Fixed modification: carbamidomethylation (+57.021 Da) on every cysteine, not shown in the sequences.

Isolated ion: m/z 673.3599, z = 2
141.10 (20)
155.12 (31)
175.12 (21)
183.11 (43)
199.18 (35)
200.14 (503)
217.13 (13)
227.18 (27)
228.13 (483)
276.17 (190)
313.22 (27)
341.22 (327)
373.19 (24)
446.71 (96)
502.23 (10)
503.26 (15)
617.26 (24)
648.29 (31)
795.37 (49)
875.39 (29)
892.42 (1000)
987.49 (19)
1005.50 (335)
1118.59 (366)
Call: NIILPFQEDTR
Reliability: near certain, 99%
Competing matches: none
Mods: none; Chemical formula: C60H96N16O19; Share of listed intensity explained: 97%; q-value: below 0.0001; Measured neutral mass: 1344.705 Da; Residues the ladder does not order: N1-I2, Q7-D9
Interpreted peaks:
175.12	y1
199.18	internal-II-CO
200.14	a2
227.18	internal-II
228.13	b2
276.17	y2
313.22	a3
341.22	b3
373.19	internal-PFQ
446.71	y7^2
502.23	internal-PFQE
503.26	y8^2
617.26	internal-PFQED
648.29	y5
795.37	y6
875.39	y7-NH3
892.42	y7
987.49	y8-H2O
1005.50	y8
1118.59	y9

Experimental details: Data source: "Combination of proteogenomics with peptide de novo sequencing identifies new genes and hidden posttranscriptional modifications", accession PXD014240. Sample from Sordaria macrospora. Sample conditions: strain: R19027 (wild type); genotype: wild type; genome: PRJNA391581; material: mycelium; time: 7 days; medium: BMM liquid medium; method: trypsin digestion, pH 8. The proteins had been digested by trypsin.